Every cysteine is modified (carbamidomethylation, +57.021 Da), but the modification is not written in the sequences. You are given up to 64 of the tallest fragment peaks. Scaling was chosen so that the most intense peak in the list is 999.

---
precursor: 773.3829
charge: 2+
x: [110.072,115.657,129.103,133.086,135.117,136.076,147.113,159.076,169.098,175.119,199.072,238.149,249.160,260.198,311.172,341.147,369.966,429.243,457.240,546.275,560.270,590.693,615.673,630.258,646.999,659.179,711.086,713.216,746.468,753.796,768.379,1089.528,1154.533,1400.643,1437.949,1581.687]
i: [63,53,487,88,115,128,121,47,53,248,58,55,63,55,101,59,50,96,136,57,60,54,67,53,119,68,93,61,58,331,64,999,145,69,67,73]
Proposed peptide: KNDVPTMNQEELK
Match confidence: probable, 90%
Mods: none; Chemical formula: C64H108N18O24S; Theoretical neutral mass: 1544.7505 Da; Matched intensity: 46%; Backbone bonds with an ion: 3 of 12; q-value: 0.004; Order not shown by the fragments: K1-V4, P5-E11
Labelled peaks: 1089.53 y9, 129.10 y1-H2O, 457.24 b4, 147.11 y1, 429.24 a4, 1400.64 y12-NH3, 768.38 b7-H2O, 341.15 b3-NH3, 260.20 y2

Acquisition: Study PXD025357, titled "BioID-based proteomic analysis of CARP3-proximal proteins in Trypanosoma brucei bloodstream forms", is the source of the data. The sample derives from Trypanosoma brucei. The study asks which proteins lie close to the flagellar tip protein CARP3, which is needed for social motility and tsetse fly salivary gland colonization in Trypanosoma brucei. The sample: material: cells; time: bloodstream form. Digestion enzyme: trypsin. The data come from Q Exactive. Processing: isotope clusters collapsed and converted to charge 1; other peaks left as measured.